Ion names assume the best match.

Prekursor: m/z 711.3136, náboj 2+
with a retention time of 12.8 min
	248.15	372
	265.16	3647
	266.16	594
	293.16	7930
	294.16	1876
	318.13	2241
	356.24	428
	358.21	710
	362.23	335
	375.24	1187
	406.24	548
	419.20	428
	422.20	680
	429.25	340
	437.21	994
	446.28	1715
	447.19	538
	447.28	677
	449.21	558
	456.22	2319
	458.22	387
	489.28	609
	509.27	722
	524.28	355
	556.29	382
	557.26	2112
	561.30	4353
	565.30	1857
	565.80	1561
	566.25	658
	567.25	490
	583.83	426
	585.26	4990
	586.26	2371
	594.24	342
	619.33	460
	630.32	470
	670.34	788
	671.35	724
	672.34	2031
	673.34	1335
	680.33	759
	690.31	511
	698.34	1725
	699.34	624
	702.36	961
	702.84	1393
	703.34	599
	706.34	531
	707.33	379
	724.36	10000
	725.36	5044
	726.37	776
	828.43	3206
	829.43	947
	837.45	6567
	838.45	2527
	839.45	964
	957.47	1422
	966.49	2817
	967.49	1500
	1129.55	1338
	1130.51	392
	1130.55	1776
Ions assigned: 265.16 = a2; 293.16 = b2; 358.21 = y3-17; 375.24 = y3; 419.20 = y7^2+; 429.25 = y4-17; 446.28 = y4; 447.19 = y4 isotope; 456.22 = b3; 557.26 = a4; 561.30 = y5; 565.30 = y9^2+; 585.26 = b4; 586.26 = b4 isotope; 670.34 = a5; 680.33 = b5-18; 698.34 = b5; 699.34 = b5 isotope; 702.36 = parent-18^2+; 706.34 = y6-18; 724.36 = y6; 725.36 = y6 isotope; 837.45 = y7; 838.45 = y7 isotope; 966.49 = y8; 967.49 = y8 isotope; 1129.55 = y9; 1130.51 = y9 isotope
Sequence: YEYEIYDANNK
Reliability: 99%
Other contenders: n/a
Modified residues: none
Elemental formula: C64H88N14O23
Error: -1.4 ppm
Explained intensity: 68%
Cleavages seen: 7 of 10
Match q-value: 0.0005
From protein: Aminopeptidase Y (APE3, P37302)
Neutral mass: 1420.613 Da
Residues the ladder does not order: Y1-E2, N9-K11

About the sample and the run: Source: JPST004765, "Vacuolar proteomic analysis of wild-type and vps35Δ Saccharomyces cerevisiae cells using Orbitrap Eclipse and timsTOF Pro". This sample is of Saccharomyces cerevisiae origin. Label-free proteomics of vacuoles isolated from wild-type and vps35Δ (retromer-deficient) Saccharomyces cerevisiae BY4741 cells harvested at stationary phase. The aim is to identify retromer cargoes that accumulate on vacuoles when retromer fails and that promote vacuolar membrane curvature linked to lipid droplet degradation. Experimental condition: strain: BY4741; material: isolated vacuoles; genotype: vps35 deletion; time: stationary phase. The digest was prepared with trypsin. Low-resolution MS/MS; allow 0.5 m/z on fragment masses.